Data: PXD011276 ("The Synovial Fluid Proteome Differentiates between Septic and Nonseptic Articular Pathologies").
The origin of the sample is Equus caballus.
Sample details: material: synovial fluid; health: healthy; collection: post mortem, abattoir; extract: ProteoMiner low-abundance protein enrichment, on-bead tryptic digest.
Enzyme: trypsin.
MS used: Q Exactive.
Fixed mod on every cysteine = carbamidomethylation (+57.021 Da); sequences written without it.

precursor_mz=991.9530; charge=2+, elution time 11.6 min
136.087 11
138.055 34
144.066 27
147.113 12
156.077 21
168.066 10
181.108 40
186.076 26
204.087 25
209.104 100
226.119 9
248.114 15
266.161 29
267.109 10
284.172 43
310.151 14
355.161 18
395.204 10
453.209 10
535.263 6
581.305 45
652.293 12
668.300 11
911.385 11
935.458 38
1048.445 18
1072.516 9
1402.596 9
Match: HATKDDNEHPQEPAEHK
Confidence: 99%
Runners-up: none in contention
Formula: C82H123N27O31 | Calculated monoisotopic mass: 1981.8878 Da | Explained intensity: 71% | Cleavages seen: 8 of 16 | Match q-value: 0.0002 | Stretches of unproven order: H1-A2, K4-D6, N7-E8, P10-E12, P13-E15
Fragment assignments: y1 = 147.113, a2 = 181.108, b2 = 209.104, int. PQ = 226.119, y2-H2O = 266.161, int. EH = 267.109, y2 = 284.172, b3 = 310.151, int. PQE = 355.161, y3-H2O = 395.204, b5-H2O = 535.263, y5 = 581.305, int. PQEPAE = 652.293, b6 = 668.300, b8 = 911.385, y8 = 935.458, b9 = 1048.445, y9 = 1072.516, b12 = 1402.596